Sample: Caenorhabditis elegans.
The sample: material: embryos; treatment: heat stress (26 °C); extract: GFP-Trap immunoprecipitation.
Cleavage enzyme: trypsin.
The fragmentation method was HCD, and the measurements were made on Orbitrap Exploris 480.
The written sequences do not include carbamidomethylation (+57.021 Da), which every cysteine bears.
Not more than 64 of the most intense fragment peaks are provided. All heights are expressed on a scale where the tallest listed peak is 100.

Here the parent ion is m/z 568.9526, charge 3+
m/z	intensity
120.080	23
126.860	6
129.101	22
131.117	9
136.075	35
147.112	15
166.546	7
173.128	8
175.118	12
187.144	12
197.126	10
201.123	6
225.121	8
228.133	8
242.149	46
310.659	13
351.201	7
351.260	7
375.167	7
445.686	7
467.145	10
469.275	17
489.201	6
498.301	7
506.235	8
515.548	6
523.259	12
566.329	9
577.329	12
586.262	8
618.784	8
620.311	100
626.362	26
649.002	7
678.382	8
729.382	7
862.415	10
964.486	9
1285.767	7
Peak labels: y1 +R 175.118; y4 +FSN 523.259; y5 +P 620.311; y5++ 310.659; y7 +NQ 862.415; y10++ +PYN 618.784; b2 +IQ 242.149; b4 +IN 469.275; b5 +P 566.329; b6 +Y 729.382; y4-NH3 506.235; b2-NH3 225.121; IN internal 228.133; NPY internal 375.167; Imm-F 120.080; Imm-Y 136.075
Likeliest peptide: IQINPYNNQPFSNR [99%]
Elemental formula: C75H113N23O23; Monoisotopic mass: 1703.8380 Da; Mass error: -1.2 ppm; Cleavages seen: 8 of 13; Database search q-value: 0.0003; Protein: Pre-mRNA-splicing factor ATP-dependent RNA helicase ddx-15 (ddx-15, Q20875); Residues: 52-65; Organism: Caenorhabditis elegans; Observed mass: 1703.836 Da; Order taken from the database: I1-Q2, I3-N4, N8-Q9, F11-N13